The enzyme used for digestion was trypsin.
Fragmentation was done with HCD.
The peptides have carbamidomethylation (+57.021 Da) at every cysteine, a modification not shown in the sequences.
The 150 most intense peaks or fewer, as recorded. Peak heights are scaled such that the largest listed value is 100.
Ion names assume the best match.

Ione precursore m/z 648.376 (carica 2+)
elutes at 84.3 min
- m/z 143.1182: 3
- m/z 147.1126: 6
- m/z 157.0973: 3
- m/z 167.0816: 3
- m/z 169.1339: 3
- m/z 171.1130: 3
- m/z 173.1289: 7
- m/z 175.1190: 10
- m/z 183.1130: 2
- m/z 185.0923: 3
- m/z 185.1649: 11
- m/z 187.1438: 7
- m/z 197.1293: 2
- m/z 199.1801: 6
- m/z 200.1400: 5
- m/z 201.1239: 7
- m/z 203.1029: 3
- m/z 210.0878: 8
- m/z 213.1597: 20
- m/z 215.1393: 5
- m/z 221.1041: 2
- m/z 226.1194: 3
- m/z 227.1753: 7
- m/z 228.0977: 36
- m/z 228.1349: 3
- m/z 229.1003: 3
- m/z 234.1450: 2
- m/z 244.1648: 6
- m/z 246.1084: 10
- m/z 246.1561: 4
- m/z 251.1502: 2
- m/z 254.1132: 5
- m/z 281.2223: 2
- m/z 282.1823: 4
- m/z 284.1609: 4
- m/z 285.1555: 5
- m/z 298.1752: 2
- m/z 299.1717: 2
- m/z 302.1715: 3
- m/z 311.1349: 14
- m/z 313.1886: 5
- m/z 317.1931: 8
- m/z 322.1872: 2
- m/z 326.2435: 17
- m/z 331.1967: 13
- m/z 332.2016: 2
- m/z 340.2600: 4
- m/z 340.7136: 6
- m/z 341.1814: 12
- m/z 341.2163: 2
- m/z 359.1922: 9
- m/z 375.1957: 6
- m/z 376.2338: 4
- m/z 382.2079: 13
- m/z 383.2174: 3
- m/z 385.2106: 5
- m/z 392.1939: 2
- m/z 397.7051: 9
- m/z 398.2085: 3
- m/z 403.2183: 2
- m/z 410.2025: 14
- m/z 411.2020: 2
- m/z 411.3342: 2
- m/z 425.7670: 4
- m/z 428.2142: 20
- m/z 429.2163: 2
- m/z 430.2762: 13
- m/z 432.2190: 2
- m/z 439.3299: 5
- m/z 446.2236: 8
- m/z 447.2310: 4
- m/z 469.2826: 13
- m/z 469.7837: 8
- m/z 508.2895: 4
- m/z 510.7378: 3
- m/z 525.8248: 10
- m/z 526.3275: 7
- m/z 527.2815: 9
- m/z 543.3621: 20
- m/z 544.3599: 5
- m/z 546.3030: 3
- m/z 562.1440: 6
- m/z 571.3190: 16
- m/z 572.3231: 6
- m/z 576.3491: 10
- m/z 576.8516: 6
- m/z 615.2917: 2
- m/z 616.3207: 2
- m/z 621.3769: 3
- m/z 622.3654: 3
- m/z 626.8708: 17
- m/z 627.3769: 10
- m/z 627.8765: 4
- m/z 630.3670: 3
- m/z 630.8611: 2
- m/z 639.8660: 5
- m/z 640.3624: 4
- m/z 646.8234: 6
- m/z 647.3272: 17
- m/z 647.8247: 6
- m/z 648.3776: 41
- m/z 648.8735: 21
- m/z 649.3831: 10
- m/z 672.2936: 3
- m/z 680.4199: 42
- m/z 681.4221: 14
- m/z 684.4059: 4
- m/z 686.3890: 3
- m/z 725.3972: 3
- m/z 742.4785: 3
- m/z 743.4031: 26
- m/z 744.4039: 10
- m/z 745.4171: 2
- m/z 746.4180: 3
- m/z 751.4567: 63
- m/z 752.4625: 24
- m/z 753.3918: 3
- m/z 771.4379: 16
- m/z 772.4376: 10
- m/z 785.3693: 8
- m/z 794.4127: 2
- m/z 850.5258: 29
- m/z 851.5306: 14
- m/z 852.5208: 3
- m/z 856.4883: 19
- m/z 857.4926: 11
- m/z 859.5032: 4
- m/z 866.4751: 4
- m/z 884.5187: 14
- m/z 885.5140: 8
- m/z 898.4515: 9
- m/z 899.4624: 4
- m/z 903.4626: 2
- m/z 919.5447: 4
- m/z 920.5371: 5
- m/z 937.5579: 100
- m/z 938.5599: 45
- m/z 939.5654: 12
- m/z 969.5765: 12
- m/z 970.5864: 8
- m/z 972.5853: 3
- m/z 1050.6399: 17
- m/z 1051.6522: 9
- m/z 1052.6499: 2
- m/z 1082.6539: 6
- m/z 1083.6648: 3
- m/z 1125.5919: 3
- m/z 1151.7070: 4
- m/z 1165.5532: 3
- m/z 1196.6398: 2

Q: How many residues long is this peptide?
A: Length: 12 residues.

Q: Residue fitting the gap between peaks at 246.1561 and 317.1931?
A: The interval measures 71.0370 and matches alanine (A), residue mass 71.0371.

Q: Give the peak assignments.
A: {"175.1190": "y1", "246.1561": "y2", "317.1931": "y3", "430.2762": "y4", "543.3621": "y5", "680.4199": "y6", "340.7136": "y6++", "751.4567": "y7", "376.2338": "y7++", "850.5258": "y8", "425.7670": "y8++", "937.5579": "y9", "469.2826": "y9++", "1050.6399": "y10", "525.8248": "y10++", "576.3491": "y11++", "246.1084": "b2", "359.1922": "b3", "446.2236": "b4", "753.3918": "b7", "866.4751": "b8", "919.5447": "y9-H2O", "920.5371": "y9-NH3", "228.0977": "b2-H2O", "341.1814": "b3-H2O", "428.2142": "b4-H2O", "527.2815": "b5-H2O", "331.1967": "a3", "725.3972": "a7", "639.8660": "p-NH3++", "648.3776": "p++", "143.1182": "internal VA-CO", "171.1130": "internal VA", "173.1289": "internal IS-CO", "183.1130": "internal IS-H2O", "187.1438": "internal TI-CO", "197.1293": "internal TI-H2O", "199.1801": "internal LL-CO", "201.1239": "internal IS", "215.1393": "internal TI", "227.1753": "internal LL", "251.1502": "internal HL", "284.1609": "internal TIS-H2O", "302.1715": "internal TIS", "322.1872": "internal AHL", "229.1003": "b2-H2O 13C", "332.2016": "a3 13C", "341.2163": "y6++ 13C", "429.2163": "b4-H2O 13C", "447.2310": "b4 13C", "469.7837": "y9++ 13C", "526.3275": "y10++ 13C", "576.8516": "y11++ 13C", "640.3624": "p-NH3++ 13C", "648.8735": "p++ 13C", "681.4221": "y6 13C", "752.4625": "y7 13C", "851.5306": "y8 13C", "938.5599": "y9 13C", "939.5654": "y9 13C2", "1051.6522": "y10 13C", "1052.6499": "y10 13C2"}

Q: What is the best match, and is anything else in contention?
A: [Carbamyl]-TTISVAHLLAAR
Posterior probability: 99%